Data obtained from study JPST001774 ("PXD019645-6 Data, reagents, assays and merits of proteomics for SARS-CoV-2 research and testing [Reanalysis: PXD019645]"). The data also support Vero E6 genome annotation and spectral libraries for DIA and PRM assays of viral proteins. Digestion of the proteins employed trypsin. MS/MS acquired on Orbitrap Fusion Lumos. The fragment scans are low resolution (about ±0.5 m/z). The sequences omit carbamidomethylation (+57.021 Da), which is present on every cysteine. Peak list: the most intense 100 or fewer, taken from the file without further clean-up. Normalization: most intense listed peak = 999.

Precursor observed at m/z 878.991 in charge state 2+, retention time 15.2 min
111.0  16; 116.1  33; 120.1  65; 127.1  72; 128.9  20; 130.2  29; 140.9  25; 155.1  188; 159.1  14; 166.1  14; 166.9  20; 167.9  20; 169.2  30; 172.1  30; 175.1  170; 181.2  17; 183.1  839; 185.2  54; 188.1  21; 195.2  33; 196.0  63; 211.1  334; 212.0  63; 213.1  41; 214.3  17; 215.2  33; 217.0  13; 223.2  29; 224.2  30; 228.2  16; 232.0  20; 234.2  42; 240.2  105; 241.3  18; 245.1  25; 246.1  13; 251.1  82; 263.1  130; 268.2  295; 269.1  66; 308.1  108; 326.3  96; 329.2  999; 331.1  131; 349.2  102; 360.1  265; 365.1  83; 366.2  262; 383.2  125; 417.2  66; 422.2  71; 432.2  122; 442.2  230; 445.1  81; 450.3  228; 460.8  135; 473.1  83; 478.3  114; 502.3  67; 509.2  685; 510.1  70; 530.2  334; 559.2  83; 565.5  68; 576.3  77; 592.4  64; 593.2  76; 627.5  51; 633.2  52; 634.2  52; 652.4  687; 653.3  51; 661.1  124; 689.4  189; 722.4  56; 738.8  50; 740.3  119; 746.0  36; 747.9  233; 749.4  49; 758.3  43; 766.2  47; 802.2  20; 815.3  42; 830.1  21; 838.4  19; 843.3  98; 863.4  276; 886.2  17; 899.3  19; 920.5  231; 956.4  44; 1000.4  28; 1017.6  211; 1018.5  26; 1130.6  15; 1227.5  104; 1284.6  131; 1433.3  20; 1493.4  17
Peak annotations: 175.1 y(1); 232.0 y(2); 329.2 y(3); 442.2 y(4); 652.4 y(6); 863.4 y(8); 432.2 y(8)++; 920.5 y(9); 460.8 y(9)++; 1017.6 y(10); 509.2 y(10)++; 1227.5 y(12); 1284.6 y(13); 747.9 y(15)++; 263.1 b(2); 360.1 b(3); 473.1 b(4); 530.2 b(5); 740.3 b(7); 749.4 y(7)-NH3; 245.1 b(2)-H2O; 722.4 b(7)-H2O; 502.3 a(5); 653.3 y(6) isotope; 1018.5 y(10) isotope
Call: FDPIGPLPGPNPILPGR [very strong]
Elemental formula: C83H129N21O21 | Explained intensity: 49% | Bonds covered: 12 of 16